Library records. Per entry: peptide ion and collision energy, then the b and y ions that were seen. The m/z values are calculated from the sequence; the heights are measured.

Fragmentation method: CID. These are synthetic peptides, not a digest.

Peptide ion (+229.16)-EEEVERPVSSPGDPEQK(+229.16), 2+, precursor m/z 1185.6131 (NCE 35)
mz[376.276] = 2 <y1> / mz[504.334] = 6 <y2> / mz[617.298] = 1 <b3> / mz[730.430] = 84 <y4> / mz[763.388] = 1 <b12++> /
mz[820.902] = 8 <b13++> / mz[845.457] = 4 <y5> / mz[877.468] = 1 <y14++> / mz[941.989] = 1 <y15++> / mz[997.979] = 1 <b16++> /
mz[999.531] = 4 <y7> / mz[1001.510] = 3 <b6> / mz[1006.510] = 4 <y16++> / mz[1369.716] = 3 <y11> / mz[1371.695] = 3 <b10> /
mz[1525.770] = 3 <b12> / mz[1640.797] = 100 <b13> / mz[1866.892] = 2 <b15>

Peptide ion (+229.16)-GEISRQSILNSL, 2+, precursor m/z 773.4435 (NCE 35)
mz[287.192] = 3 <b1> / mz[333.177] = 1 <y3> / mz[416.234] = 15 <b2> / mz[446.261] = 2 <y4> / mz[450.759] = 2 <b6++> /
mz[494.275] = 7 <b7++> / mz[509.288] = 1 <y9++> / mz[529.318] = 13 <b3> / mz[550.817] = 16 <b8++> / mz[559.345] = 4 <y5> /
mz[565.830] = 2 <y10++> / mz[607.359] = 19 <b9++> / mz[616.350] = 17 <b4> / mz[630.351] = 2 <y11++> / mz[646.377] = 2 <y6> /
mz[664.380] = 77 <b10++> / mz[707.896] = 100 <b11++> / mz[900.510] = 3 <b6> / mz[930.537] = 3 <y8> / mz[987.542] = 5 <b7> /
mz[1017.569] = 10 <y9> / mz[1100.626] = 11 <b8> / mz[1130.653] = 15 <y10> / mz[1213.710] = 11 <b9> / mz[1259.695] = 3 <y11> /
mz[1327.753] = 2 <b10>

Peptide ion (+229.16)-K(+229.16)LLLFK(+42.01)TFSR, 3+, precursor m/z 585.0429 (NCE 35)
mz[175.119] = 3 <y1> / mz[294.218] = 37 <b1++> / mz[340.690] = 3 <y5++> / mz[350.760] = 63 <b2++> / mz[407.302] = 100 <b3++> /
mz[409.219] = 5 <y3> / mz[414.224] = 11 <y6++> / mz[463.844] = 60 <b4++> / mz[470.766] = 36 <y7++> / mz[510.267] = 17 <y4> /
mz[527.308] = 7 <y8++> / mz[537.378] = 21 <b5++> / mz[587.428] = 2 <b1> / mz[622.431] = 21 <b6++> / mz[672.955] = 36 <b7++> /
mz[680.373] = 14 <y5> / mz[700.512] = 4 <b2> / mz[746.489] = 9 <b8++> / mz[790.005] = 23 <b9++> / mz[813.596] = 9 <b3> /
mz[827.441] = 38 <y6> / mz[926.680] = 4 <b4> / mz[940.525] = 43 <y7> / mz[1053.609] = 13 <y8> / mz[1073.749] = 1 <b5> /
mz[1166.693] = 6 <y9> / mz[1243.854] = 2 <b6>

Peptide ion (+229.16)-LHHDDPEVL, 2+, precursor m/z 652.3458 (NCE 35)
mz[343.254] = 2 <b1> / mz[424.217] = 8 <b5++> / mz[457.266] = 15 <y4> / mz[472.743] = 4 <b6++> / mz[480.313] = 5 <b2> /
mz[481.222] = 1 <y8++> / mz[537.264] = 72 <b7++> / mz[572.293] = 21 <y5> / mz[586.799] = 100 <b8++> / mz[617.372] = 5 <b3> /
mz[732.399] = 11 <b4> / mz[824.378] = 3 <y7> / mz[847.426] = 50 <b5> / mz[1073.521] = 1 <b7>

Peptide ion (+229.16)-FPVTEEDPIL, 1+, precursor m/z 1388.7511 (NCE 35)
mz[573.360] = 3 <b3> / mz[674.407] = 2 <b4> / mz[803.450] = 6 <b5> / mz[932.493] = 9 <b6> / mz[1012.520] = 7 <y9> /
mz[1047.520] = 100 <b7> / mz[1144.572] = 3 <b8> / mz[1257.656] = 15 <b9>

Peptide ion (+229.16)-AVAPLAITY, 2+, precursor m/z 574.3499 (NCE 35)
mz[182.081] = 5 <y1> / mz[283.129] = 56 <y2> / mz[396.213] = 5 <y3> / mz[471.313] = 5 <b3> / mz[677.387] = 5 <y6> /
mz[681.450] = 5 <b5> / mz[752.487] = 26 <b6> / mz[865.571] = 100 <b7>

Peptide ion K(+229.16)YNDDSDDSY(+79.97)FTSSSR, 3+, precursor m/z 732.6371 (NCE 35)
mz[262.151] = 9 <y2> / mz[318.189] = 3 <b3++> / mz[349.183] = 31 <y3> / mz[375.703] = 4 <b4++> / mz[433.216] = 10 <b5++> /
mz[436.215] = 53 <y4> / mz[464.184] = 3 <y7++> / mz[476.732] = 7 <b6++> / mz[507.700] = 10 <y8++> / mz[521.328] = 16 <b2> /
mz[534.246] = 29 <b7++> / mz[537.263] = 44 <y5> / mz[565.214] = 20 <y9++> / mz[591.759] = 29 <b8++> / mz[622.727] = 19 <y10++> /
mz[635.371] = 46 <b3> / mz[666.243] = 31 <y11++> / mz[684.331] = 100 <y6> / mz[723.756] = 28 <y12++> / mz[750.398] = 14 <b4> /
mz[756.790] = 50 <b10++> / mz[781.270] = 8 <y13++> / mz[830.324] = 43 <b11++> / mz[838.291] = 8 <y14++> / mz[865.425] = 18 <b5> /
mz[880.848] = 61 <b12++> / mz[919.823] = 4 <y15++> / mz[924.364] = 25 <b13++> / mz[927.361] = 28 <y7> / mz[952.457] = 16 <b6> /
mz[967.880] = 6 <b14++> / mz[1011.396] = 10 <b15++> / mz[1014.393] = 19 <y8> / mz[1067.484] = 13 <b7> / mz[1129.420] = 15 <y9> /
mz[1182.511] = 9 <b8> / mz[1244.447] = 5 <y10> / mz[1269.543] = 2 <b9> / mz[1331.479] = 2 <y11>

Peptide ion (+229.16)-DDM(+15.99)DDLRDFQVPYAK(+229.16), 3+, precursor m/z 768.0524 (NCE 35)
mz[345.197] = 3 <b1> / mz[460.224] = 8 <b2> / mz[611.266] = 5 <b8++> / mz[707.429] = 23 <y4> / mz[722.286] = 5 <b4> /
mz[733.422] = 100 <y10++> / mz[748.830] = 5 <b10++> / mz[790.935] = 13 <y11++> / mz[798.364] = 10 <b11++> / mz[806.497] = 3 <y5> /
mz[837.313] = 31 <b5> / mz[921.966] = 8 <y13++> / mz[979.480] = 5 <y14++> / mz[1081.624] = 5 <y7>

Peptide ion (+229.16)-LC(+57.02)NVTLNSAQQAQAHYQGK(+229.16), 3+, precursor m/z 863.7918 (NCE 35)
mz[343.254] = 8 <b1> / mz[376.276] = 29 <y1> / mz[431.243] = 19 <y5++> / mz[433.297] = 36 <y2> / mz[466.761] = 8 <y6++> /
mz[503.285] = 4 <b2> / mz[530.790] = 12 <y7++> / mz[561.356] = 53 <y3> / mz[617.328] = 19 <b3> / mz[630.338] = 3 <y9++> /
mz[694.368] = 10 <y10++> / mz[716.396] = 27 <b4> / mz[724.419] = 100 <y4> / mz[729.886] = 27 <y11++> / mz[773.402] = 10 <y12++> /
mz[817.444] = 29 <b5> / mz[830.424] = 27 <y13++> / mz[886.966] = 4 <y14++> / mz[930.528] = 30 <b6> / mz[932.515] = 34 <y6> /
mz[933.478] = 69 <b15++> / mz[937.490] = 16 <y15++> / mz[987.024] = 3 <y16++> / mz[1015.010] = 44 <b16++> / mz[1044.571] = 33 <b7> /
mz[1060.574] = 15 <y7> / mz[1079.039] = 16 <b17++> / mz[1107.550] = 8 <b18++> / mz[1124.061] = 11 <y18++> / mz[1131.603] = 32 <b8> /
mz[1202.640] = 19 <b9> / mz[1259.669] = 5 <y9> / mz[1330.699] = 15 <b10> / mz[1387.728] = 4 <y10> / mz[1458.765] = 7 <y11> /
mz[1529.794] = 5 <b12> / mz[1657.853] = 11 <b13> / mz[1659.840] = 3 <y13> / mz[1728.890] = 15 <b14>

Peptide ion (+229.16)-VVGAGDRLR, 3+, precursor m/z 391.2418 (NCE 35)
mz[144.605] = 1 <y2++> / mz[175.119] = 38 <y1> / mz[222.656] = 100 <y3++> / mz[280.169] = 5 <y4++> / mz[288.203] = 23 <y2> /
mz[308.680] = 4 <y5++> / mz[329.239] = 29 <b1> / mz[344.198] = 6 <y6++> / mz[372.709] = 10 <y7++> / mz[422.243] = 39 <y8++> /
mz[428.307] = 31 <b2> / mz[442.761] = 95 <b7++> / mz[444.304] = 13 <y3> / mz[485.328] = 91 <b3> / mz[499.303] = 39 <b8++> /
mz[556.366] = 35 <b4> / mz[613.387] = 7 <b5> / mz[616.353] = 2 <y5> / mz[687.390] = 2 <y6> / mz[728.414] = 35 <b6> /
mz[744.411] = 2 <y7> / mz[843.480] = 1 <y8>